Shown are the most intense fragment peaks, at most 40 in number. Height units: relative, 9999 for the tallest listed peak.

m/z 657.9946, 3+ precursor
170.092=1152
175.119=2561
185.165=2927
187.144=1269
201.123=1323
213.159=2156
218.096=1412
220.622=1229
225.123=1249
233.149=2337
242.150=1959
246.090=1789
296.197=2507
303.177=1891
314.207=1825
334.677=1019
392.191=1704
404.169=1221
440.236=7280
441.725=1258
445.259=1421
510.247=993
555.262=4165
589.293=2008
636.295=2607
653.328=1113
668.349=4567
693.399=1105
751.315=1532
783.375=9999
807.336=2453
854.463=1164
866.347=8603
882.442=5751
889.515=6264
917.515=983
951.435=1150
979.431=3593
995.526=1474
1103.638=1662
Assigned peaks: y1 = 175.119; y2 = 303.177; y3 = 440.236; y3++ = 220.622; y4 = 555.262; y5 = 668.349; y5++ = 334.677; y6 = 783.375; y6++ = 392.191; y7 = 882.442; y7++ = 441.725; y8 = 995.526; b2 = 242.150; b2-NH3 = 225.123; int LV-CO = 185.165; int LV = 213.159
ID: LQQELDDLLVDLDHQR plus a sodium ion in place of a proton (+21.982 Da), site not determined
Match probability: 0.90
Close rivals: none
Protein match: Myosin-9 (MYH9, P35579)
Position in protein: 1418-1433
Organism: Homo sapiens
Precursor neutral mass: 1970.962 Da

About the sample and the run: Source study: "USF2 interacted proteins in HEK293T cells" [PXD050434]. The sample derives from Homo sapiens. The sample: strain: HEK293T; material: cells; genotype: overexpression of GFP-USF2; treatment: GFP-Trap pull-down (bait GFP-USF2); extract: GFP-Trap eluate. The peptides result from digestion with trypsin. The fragmentation method was HCD, and the measurements were made on Orbitrap Exploris 240.